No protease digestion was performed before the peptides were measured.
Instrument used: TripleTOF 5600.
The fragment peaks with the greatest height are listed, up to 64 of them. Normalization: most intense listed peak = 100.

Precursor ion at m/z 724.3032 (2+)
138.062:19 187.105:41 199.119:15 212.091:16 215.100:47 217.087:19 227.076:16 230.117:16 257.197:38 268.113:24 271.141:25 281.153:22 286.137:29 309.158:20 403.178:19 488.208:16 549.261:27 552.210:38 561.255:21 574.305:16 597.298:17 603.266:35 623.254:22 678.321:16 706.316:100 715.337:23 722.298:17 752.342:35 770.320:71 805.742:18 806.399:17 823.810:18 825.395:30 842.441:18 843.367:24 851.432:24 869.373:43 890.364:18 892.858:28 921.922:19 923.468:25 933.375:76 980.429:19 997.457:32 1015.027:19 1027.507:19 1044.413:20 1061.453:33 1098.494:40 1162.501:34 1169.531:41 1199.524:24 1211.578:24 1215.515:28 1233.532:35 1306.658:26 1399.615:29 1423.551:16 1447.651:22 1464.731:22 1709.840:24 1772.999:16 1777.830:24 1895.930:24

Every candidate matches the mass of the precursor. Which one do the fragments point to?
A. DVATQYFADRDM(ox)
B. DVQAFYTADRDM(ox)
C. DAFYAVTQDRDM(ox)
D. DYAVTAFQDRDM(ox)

Answer: A (DVATQYFADRDM(ox)). b and y ions matched to peaks: 10 for A, 4 for B, 1 for C and 3 for D.

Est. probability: 90%
Ion assignments:
187.11 a2
215.10 b2
286.14 b3
552.21 y4
623.25 y5
678.32 b6
770.32 y6
825.40 b7
933.38 y7
1044.41 y8-NH3
1061.45 y8
1098.49 y9-CH4SO
1162.50 y9
1169.53 y10-CH4SO
1215.52 y10-H2O
1233.53 y10